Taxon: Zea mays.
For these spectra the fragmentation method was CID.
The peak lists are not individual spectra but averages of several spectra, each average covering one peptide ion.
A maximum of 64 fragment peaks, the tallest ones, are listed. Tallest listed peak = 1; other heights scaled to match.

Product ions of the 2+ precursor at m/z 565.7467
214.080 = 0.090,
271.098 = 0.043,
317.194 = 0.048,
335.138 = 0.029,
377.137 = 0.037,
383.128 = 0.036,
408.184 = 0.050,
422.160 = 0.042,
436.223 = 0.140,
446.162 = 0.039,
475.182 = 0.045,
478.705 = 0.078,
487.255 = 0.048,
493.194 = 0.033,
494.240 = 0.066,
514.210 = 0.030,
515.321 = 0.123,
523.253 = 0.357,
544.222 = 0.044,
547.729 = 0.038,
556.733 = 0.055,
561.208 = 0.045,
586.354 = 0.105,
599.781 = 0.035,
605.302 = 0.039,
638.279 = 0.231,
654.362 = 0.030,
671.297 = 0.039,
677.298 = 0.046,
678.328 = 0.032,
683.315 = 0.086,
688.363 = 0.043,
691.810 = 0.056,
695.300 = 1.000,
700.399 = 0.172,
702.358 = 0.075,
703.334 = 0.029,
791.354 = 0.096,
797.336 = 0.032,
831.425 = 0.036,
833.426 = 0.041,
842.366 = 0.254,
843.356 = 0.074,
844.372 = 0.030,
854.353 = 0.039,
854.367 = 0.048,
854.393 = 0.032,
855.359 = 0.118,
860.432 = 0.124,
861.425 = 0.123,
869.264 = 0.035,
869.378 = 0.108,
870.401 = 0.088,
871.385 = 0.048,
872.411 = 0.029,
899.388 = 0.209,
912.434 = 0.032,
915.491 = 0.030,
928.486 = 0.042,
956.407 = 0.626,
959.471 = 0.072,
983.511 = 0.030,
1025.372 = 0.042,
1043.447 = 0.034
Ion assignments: 695.300 is y7, 956.407 is y10, 523.253 is y5, 842.366 is y8, 638.279 is y6, 899.388 is y9, 436.223 is y4, 214.080 is b3-H2O, 478.705 is y10²⁺, 843.356 is y8 isotope, 556.733 is prec-H2O²⁺, 677.298 is y7-H2O, 475.182 is b6-H2O, 271.098 is b4-H2O, 377.137 is internal GFGD, 1043.447 is y11, 493.194 is b6, 844.372 is y8 2nd isotope
Sequence: SSGGFGDSGFGR
How sure: near certain, 99%
PTMs: none | Molecular formula: C47H67N15O18 | Theoretical neutral mass: 1129.4789 Da | Backbone bonds with an ion: 8 of 11